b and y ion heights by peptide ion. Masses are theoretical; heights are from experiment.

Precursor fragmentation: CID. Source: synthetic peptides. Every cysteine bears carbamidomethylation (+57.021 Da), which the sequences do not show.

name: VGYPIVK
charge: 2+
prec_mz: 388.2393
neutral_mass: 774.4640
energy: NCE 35
Product m/z & Relative & annotation \\
147.113 & 61 & y1 \\
157.097 & 205 & b2 \\
246.181 & 29 & y2 \\
310.194 & 111 & y5^2+ \\
320.160 & 142 & b3 \\
338.705 & 3 & y6^2+ \\
359.265 & 9 & y3 \\
417.213 & 5 & b4 \\
456.318 & 540 & y4 \\
530.297 & 28 & b5 \\
619.381 & 763 & y5 \\
629.366 & 120 & b6 \\
676.403 & 999 & y6 \\
$$$$

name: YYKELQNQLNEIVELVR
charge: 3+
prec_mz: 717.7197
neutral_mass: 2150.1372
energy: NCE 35
Product m/z & Relative & annotation \\
228.118 & 7 & b3^2+ \\
274.187 & 68 & y2 \\
308.195 & 13 & y5^2+ \\
327.134 & 38 & b2 \\
349.181 & 3 & b5^2+ \\
364.737 & 9 & y6^2+ \\
387.271 & 98 & y3 \\
413.211 & 6 & b6^2+ \\
429.258 & 7 & y7^2+ \\
455.229 & 47 & b3 \\
470.232 & 34 & b7^2+ \\
486.280 & 52 & y8^2+ \\
516.314 & 388 & y4 \\
534.261 & 134 & b8^2+ \\
542.822 & 37 & y9^2+ \\
584.271 & 46 & b4 \\
590.803 & 153 & b9^2+ \\
606.851 & 26 & y10^2+ \\
615.382 & 999 & y5 \\
647.825 & 97 & b10^2+ \\
663.872 & 133 & y11^2+ \\
697.356 & 129 & b5 \\
712.346 & 1 & b11^2+ \\
727.902 & 24 & y12^2+ \\
728.466 & 408 & y6 \\
768.888 & 403 & b12^2+ \\
784.444 & 23 & y13^2+ \\
818.422 & 155 & b13^2+ \\
825.414 & 166 & b6 \\
848.965 & 40 & y14^2+ \\
857.509 & 233 & y7 \\
882.944 & 102 & b14^2+ \\
913.013 & 166 & y15^2+ \\
939.457 & 160 & b7 \\
939.486 & 160 & b15^2+ \\
971.552 & 465 & y8 \\
994.544 & 6 & y16^2+ \\
1067.516 & 95 & b8 \\
1084.636 & 91 & y9 \\
1180.600 & 83 & b9 \\
1212.695 & 9 & y10 \\
1294.643 & 20 & b10 \\
1326.738 & 7 & y11 \\
1423.685 & 15 & b11 \\
1536.769 & 3 & b12 \\
$$$$

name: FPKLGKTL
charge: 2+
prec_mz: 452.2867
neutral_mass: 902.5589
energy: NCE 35
Product m/z & Relative & annotation \\
132.102 & 29 & y1 \\
233.150 & 252 & y2 \\
245.128 & 155 & b2 \\
266.179 & 2 & y5^2+ \\
272.168 & 4 & b5^2+ \\
330.226 & 999 & y6^2+ \\
336.216 & 138 & b6^2+ \\
361.245 & 31 & y3 \\
373.223 & 158 & b3 \\
378.753 & 753 & y7^2+ \\
386.739 & 993 & b7^2+ \\
418.266 & 171 & y4 \\
486.307 & 150 & b4 \\
531.350 & 272 & y5 \\
543.329 & 55 & b5 \\
659.445 & 405 & y6 \\
671.424 & 845 & b6 \\
756.498 & 189 & y7 \\
772.472 & 59 & b7 \\
$$$$

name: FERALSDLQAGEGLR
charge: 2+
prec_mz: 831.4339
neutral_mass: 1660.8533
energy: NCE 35
Product m/z & Relative & annotation \\
277.118 & 24 & b2 \\
288.203 & 10 & y2 \\
345.224 & 180 & y3 \\
365.696 & 2 & y7^2+ \\
410.203 & 10 & b7^2+ \\
422.238 & 4 & y8^2+ \\
433.219 & 94 & b3 \\
474.267 & 24 & y4 \\
504.257 & 32 & b4 \\
523.267 & 9 & y10^2+ \\
530.775 & 16 & b9^2+ \\
531.289 & 58 & y5 \\
566.293 & 9 & b10^2+ \\
579.809 & 11 & y11^2+ \\
602.326 & 110 & y6 \\
615.328 & 24 & y12^2+ \\
617.341 & 112 & b5 \\
659.325 & 37 & b12^2+ \\
693.378 & 495 & y13^2+ \\
704.373 & 63 & b6 \\
730.384 & 80 & y7 \\
744.378 & 38 & b14^2+ \\
757.900 & 70 & y14^2+ \\
819.400 & 999 & b7 \\
843.468 & 992 & y8 \\
932.484 & 51 & b8 \\
958.495 & 78 & y9 \\
1045.527 & 179 & y10 \\
1060.542 & 95 & b9 \\
1131.579 & 61 & b10 \\
1158.611 & 91 & y11 \\
1188.601 & 49 & b11 \\
1229.648 & 178 & y12 \\
1317.643 & 224 & b12 \\
1374.665 & 71 & b13 \\
1385.750 & 9 & y13 \\
1487.749 & 74 & b14 \\
$$$$

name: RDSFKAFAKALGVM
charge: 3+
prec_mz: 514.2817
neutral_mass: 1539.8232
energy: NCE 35
Product m/z & Relative & annotation \\
150.058 & 24 & y1 \\
249.127 & 10 & y2 \\
272.135 & 14 & b2 \\
306.148 & 4 & y3 \\
309.686 & 3 & y6^2+ \\
317.669 & 7 & b5^2+ \\
345.204 & 3 & y7^2+ \\
353.188 & 70 & b6^2+ \\
359.167 & 9 & b3 \\
418.739 & 14 & y8^2+ \\
419.232 & 7 & y4 \\
426.722 & 37 & b7^2+ \\
454.257 & 11 & y9^2+ \\
462.240 & 34 & b8^2+ \\
490.269 & 5 & y5 \\
506.236 & 68 & b4 \\
518.305 & 1 & y10^2+ \\
526.288 & 41 & b9^2+ \\
561.806 & 29 & b10^2+ \\
591.839 & 2 & y11^2+ \\
618.348 & 156 & b11^2+ \\
618.364 & 156 & y6 \\
634.331 & 130 & b5 \\
635.355 & 56 & y12^2+ \\
646.859 & 93 & b12^2+ \\
689.401 & 72 & y7 \\
692.868 & 4 & y13^2+ \\
696.393 & 999 & b13^2+ \\
705.368 & 50 & b6 \\
836.470 & 66 & y8 \\
852.436 & 7 & b7 \\
907.507 & 37 & y9 \\
923.473 & 10 & b8 \\
1035.602 & 1 & y10 \\
1051.568 & 6 & b9 \\
1122.605 & 1 & b10 \\
1235.690 & 1 & b11 \\
$$$$

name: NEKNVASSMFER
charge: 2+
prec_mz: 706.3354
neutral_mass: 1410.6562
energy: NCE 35
Product m/z & Relative & annotation \\
244.093 & 39 & b2 \\
304.162 & 15 & y2 \\
372.188 & 52 & b3 \\
378.671 & 3 & y6^2+ \\
414.189 & 8 & y7^2+ \\
451.230 & 89 & y3 \\
481.224 & 11 & b9^2+ \\
486.231 & 139 & b4 \\
554.758 & 26 & b10^2+ \\
582.270 & 58 & y4 \\
584.793 & 977 & y10^2+ \\
585.299 & 977 & b5 \\
619.280 & 53 & b11^2+ \\
649.314 & 121 & y11^2+ \\
656.336 & 97 & b6 \\
669.302 & 182 & y5 \\
743.368 & 26 & b7 \\
756.334 & 420 & y6 \\
827.372 & 999 & y7 \\
830.400 & 24 & b8 \\
926.440 & 516 & y8 \\
961.441 & 24 & b9 \\
1040.483 & 844 & y9 \\
1108.509 & 16 & b10 \\
1168.578 & 74 & y10 \\
1237.552 & 48 & b11 \\
1297.620 & 1 & y11 \\
$$$$

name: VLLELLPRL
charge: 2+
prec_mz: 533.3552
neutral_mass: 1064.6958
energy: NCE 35
Product m/z & Relative & annotation \\
213.160 & 279 & b2 \\
249.674 & 3 & y4^2+ \\
288.203 & 20 & y2 \\
306.216 & 2 & y5^2+ \\
326.244 & 156 & b3 \\
370.737 & 3 & y6^2+ \\
385.256 & 999 & y3 \\
427.279 & 663 & y7^2+ \\
455.286 & 321 & b4 \\
467.808 & 243 & b8^2+ \\
483.821 & 58 & y8^2+ \\
498.340 & 756 & y4 \\
568.370 & 406 & b5 \\
611.424 & 623 & y5 \\
681.455 & 556 & b6 \\
740.466 & 492 & y6 \\
778.507 & 13 & b7 \\
853.551 & 711 & y7 \\
934.608 & 11 & b8 \\
966.635 & 17 & y8 \\
$$$$

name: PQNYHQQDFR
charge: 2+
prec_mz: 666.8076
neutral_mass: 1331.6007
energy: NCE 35
Product m/z & Relative & annotation \\
226.119 & 46 & b2 \\
322.187 & 782 & y2 \\
340.162 & 42 & b3 \\
347.169 & 3 & y5^2+ \\
415.699 & 40 & y6^2+ \\
437.214 & 23 & y3 \\
497.230 & 10 & y7^2+ \\
503.225 & 56 & b4 \\
506.218 & 10 & b8^2+ \\
554.252 & 59 & y8^2+ \\
565.273 & 97 & y4 \\
579.752 & 22 & b9^2+ \\
618.281 & 60 & y9^2+ \\
640.284 & 214 & b5 \\
693.331 & 144 & y5 \\
768.342 & 65 & b6 \\
830.390 & 170 & y6 \\
896.401 & 58 & b7 \\
993.454 & 82 & y7 \\
1011.428 & 999 & b8 \\
1107.497 & 199 & y8 \\
1158.496 & 36 & b9 \\
1235.555 & 9 & y9 \\
$$$$

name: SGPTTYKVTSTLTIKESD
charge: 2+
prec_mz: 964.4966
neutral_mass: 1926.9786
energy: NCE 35
Product m/z & Relative & annotation \\
343.161 & 16 & b4 \\
350.119 & 16 & y3 \\
444.209 & 25 & b5 \\
468.245 & 19 & b9^2+ \\
478.214 & 433 & y4 \\
497.259 & 3 & y9^2+ \\
511.761 & 5 & b10^2+ \\
562.285 & 13 & b11^2+ \\
591.298 & 147 & y5 \\
597.317 & 6 & y11^2+ \\
607.272 & 48 & b6 \\
618.827 & 19 & b12^2+ \\
661.364 & 22 & y12^2+ \\
669.351 & 54 & b13^2+ \\
692.346 & 190 & y6 \\
725.893 & 25 & b14^2+ \\
735.367 & 84 & b7 \\
742.896 & 16 & y13^2+ \\
793.420 & 55 & y14^2+ \\
805.430 & 105 & y7 \\
834.436 & 291 & b8 \\
854.462 & 999 & b16^2+ \\
892.470 & 160 & y16^2+ \\
897.978 & 659 & b17^2+ \\
906.478 & 364 & y8 \\
920.981 & 54 & y17^2+ \\
935.483 & 249 & b9 \\
993.510 & 127 & y9 \\
1022.515 & 79 & b10 \\
1094.558 & 221 & y10 \\
1123.563 & 109 & b11 \\
1193.626 & 191 & y11 \\
1236.647 & 230 & b12 \\
1321.721 & 161 & y12 \\
1337.695 & 181 & b13 \\
1450.779 & 479 & b14 \\
1484.784 & 102 & y13 \\
1578.874 & 26 & b15 \\
1585.832 & 44 & y14 \\
1686.880 & 10 & y15 \\
1707.916 & 1 & b16 \\
$$$$

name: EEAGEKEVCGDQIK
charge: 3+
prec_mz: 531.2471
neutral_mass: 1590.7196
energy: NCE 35
Product m/z & Relative & annotation \\
259.092 & 46 & b2 \\
260.197 & 19 & y2 \\
280.656 & 21 & y5^2+ \\
330.130 & 8 & b3 \\
360.671 & 542 & y6^2+ \\
387.151 & 17 & b4 \\
387.169 & 17 & b7^2+ \\
388.255 & 30 & y3 \\
410.205 & 199 & y7^2+ \\
436.703 & 39 & b8^2+ \\
474.726 & 20 & y8^2+ \\
503.282 & 34 & y4 \\
516.194 & 25 & b5 \\
538.774 & 999 & y9^2+ \\
545.229 & 5 & b10^2+ \\
560.304 & 592 & y5 \\
603.295 & 250 & y10^2+ \\
631.806 & 437 & y11^2+ \\
667.324 & 487 & y12^2+ \\
720.334 & 597 & y6 \\
723.314 & 9 & b13^2+ \\
731.846 & 4 & y13^2+ \\
819.403 & 51 & y7 \\
872.400 & 10 & b8 \\
948.445 & 8 & y8 \\
$$$$

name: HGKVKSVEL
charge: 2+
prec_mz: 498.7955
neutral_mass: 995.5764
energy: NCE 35
Product m/z & Relative & annotation \\
195.088 & 96 & b2 \\
261.145 & 31 & y2 \\
275.677 & 18 & b5^2+ \\
288.174 & 2 & y5^2+ \\
319.193 & 7 & b6^2+ \\
323.183 & 34 & b3 \\
360.213 & 22 & y3 \\
368.727 & 95 & b7^2+ \\
401.755 & 28 & y7^2+ \\
422.251 & 26 & b4 \\
430.266 & 60 & y8^2+ \\
433.248 & 999 & b8^2+ \\
447.245 & 13 & y4 \\
550.346 & 57 & b5 \\
575.340 & 47 & y5 \\
637.378 & 15 & b6 \\
674.408 & 80 & y6 \\
736.446 & 118 & b7 \\
802.503 & 98 & y7 \\
859.525 & 144 & y8 \\
865.489 & 20 & b8 \\
$$$$